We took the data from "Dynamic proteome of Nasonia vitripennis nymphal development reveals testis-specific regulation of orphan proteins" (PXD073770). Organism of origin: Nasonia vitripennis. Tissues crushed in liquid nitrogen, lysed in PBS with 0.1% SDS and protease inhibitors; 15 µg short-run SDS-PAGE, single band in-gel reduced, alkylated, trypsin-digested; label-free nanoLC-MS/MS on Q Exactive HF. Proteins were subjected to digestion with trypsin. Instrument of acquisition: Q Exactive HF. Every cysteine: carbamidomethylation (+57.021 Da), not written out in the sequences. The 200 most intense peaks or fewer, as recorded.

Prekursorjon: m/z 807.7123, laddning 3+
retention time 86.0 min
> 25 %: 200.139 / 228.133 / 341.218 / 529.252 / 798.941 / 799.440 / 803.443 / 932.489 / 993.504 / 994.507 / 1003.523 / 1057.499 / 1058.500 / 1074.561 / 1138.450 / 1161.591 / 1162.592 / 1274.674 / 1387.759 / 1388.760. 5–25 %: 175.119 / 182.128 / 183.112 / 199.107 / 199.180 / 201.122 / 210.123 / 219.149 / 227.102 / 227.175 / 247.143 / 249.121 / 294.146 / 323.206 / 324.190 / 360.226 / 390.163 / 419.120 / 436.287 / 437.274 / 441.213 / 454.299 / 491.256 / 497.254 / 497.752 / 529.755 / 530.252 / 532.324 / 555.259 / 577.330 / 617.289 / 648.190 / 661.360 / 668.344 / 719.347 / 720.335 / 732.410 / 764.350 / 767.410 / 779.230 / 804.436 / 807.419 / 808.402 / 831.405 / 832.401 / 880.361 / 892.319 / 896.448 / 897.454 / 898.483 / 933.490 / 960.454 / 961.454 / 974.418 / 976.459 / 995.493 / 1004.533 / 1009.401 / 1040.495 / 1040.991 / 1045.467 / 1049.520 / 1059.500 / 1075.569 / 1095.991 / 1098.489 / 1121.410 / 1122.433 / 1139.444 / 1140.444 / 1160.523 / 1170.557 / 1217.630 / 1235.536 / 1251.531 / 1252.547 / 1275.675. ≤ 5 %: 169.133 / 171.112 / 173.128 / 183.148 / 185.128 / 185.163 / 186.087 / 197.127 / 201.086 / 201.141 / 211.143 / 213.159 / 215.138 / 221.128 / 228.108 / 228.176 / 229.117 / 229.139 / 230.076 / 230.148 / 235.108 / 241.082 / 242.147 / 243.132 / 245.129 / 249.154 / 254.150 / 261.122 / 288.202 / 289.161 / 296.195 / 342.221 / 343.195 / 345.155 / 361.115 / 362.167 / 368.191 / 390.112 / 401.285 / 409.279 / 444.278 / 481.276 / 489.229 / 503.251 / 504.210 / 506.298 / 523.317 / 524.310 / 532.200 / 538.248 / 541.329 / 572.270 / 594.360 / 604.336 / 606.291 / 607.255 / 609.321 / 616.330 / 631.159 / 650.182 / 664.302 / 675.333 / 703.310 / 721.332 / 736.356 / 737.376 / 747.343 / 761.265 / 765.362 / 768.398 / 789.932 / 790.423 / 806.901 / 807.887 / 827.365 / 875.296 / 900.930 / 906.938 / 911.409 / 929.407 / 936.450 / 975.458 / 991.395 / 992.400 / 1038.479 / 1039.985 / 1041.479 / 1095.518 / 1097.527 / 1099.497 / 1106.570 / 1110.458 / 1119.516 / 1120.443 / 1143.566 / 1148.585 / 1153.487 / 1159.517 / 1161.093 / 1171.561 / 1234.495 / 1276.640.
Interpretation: VFIMDNCEELIPEYLNFM(ox)K
Assignment confidence: secure, 99%
Mods: oxidation on M18 | Calculated mass: 2420.1102 Da | Precursor mass error: +2.0 ppm | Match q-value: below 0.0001 | Protein: Heat shock protein 83 (A0A7M7GKI1) | Position in protein: 360-378 | Residues the ladder does not order: V1-F2, M4-D5, M18-K19
Fragment annotation: 1057.499: y8; 993.504: y8-CH4SO; 1058.500: y8+i; 529.252: y8^2; 1138.450: b9; 994.507: y8-CH4SO+i; 831.405: y6; 247.143: b2; 529.755: y8^2+i; 1139.444: b9+i; 1059.500: y8+2i; 497.254: y8-CH4SO^2; 555.259: y4; 767.410: y6-CH4SO; 390.163: internal PEY; 668.344: y5; 1251.531: b10; 219.149: a2; 360.226: b3; 1009.401: b8; 960.454: y7; 1121.410: b9-NH3; 491.256: y4-CH4SO; 896.448: y7-CH4SO; 832.401: y6+i; 617.289: internal PEYLN; 441.213: y3; 497.752: y8-CH4SO^2+i; 897.454: y7-CH4SO+i; 530.252: y8^2+2i; 720.335: b6; 294.146: y2; 419.120: internal CEE; 880.361: b7; 1140.444: b9+2i; 961.454: y7+i; 991.395: b8-H2O; 1110.458: a9; 703.310: b6-NH3; 503.251: internal IPEY; 1120.443: b9-H2O; 1234.495: b10-NH3; 992.400: b8-H2O+i; 606.291: b5; 361.115: internal MDN; 721.332: b6+i; 230.148: y2-CH4SO
Likely co-fragmented peptide: QVLLSAAEAAEMILR (2+), giving 175.119: y1; 228.133: b2; 288.202: y2; 341.218: b3; 401.285: y3; 454.299: b4; 532.324: y4; 541.329: b5; 803.443: y7; 932.489: y8; 1003.523: y9; 1074.561: y10; 1161.591: y11; 1274.674: y12; 1387.759: y13